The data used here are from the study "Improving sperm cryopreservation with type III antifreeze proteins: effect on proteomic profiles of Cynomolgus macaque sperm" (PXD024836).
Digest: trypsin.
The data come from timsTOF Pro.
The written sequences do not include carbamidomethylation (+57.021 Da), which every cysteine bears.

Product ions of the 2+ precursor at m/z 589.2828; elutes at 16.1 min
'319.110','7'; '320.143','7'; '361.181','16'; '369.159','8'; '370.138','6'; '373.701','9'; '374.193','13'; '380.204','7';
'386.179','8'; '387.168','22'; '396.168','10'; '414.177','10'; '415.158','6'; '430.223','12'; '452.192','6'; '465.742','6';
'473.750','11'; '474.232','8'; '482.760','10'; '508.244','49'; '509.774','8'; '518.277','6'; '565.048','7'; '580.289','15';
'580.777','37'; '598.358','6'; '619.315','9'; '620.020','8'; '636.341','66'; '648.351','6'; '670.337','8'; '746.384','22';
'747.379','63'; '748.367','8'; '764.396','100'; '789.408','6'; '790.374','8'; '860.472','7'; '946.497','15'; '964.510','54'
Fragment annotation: no assignments
Putative peptide: not identified
Neutral mass: 1176.551 Da